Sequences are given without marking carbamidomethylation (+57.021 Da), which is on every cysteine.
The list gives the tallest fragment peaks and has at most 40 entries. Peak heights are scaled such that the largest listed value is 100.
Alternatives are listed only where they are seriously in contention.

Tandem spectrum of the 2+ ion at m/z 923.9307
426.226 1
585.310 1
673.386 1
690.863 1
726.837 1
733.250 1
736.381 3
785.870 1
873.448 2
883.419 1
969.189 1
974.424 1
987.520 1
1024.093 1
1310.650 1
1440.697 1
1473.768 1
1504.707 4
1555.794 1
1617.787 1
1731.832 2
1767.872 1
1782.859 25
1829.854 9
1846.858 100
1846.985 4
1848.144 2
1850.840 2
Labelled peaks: 1846.86 = p | 1504.71 = y_12 | 736.38 = y_6 | 873.45 = y_7 | 1731.83 = y_15 | 1617.79 = y_13 | 974.42 = b_9
Call: DGGLQNM(+15.99)ELHGM(+15.99)IMLR (45%); or DGGLQNM(+15.99)ELHGMIM(+15.99)LR (40%)
Species: Mus musculus | Observed mass: 1845.847 Da

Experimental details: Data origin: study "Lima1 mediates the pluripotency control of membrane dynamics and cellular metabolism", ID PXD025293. Taxonomy: Mus musculus. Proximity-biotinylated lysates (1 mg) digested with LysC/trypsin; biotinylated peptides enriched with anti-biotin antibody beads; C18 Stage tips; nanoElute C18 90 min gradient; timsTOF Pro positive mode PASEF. The sample: treatment: proximity-dependent biotinylation of Lima1 interactors; extract: anti-biotin antibody enrichment of biotinylated peptides. Protease: trypsin. Data acquired on timsTOF Pro. Charge deconvolution was applied to those fragments whose charge was readable.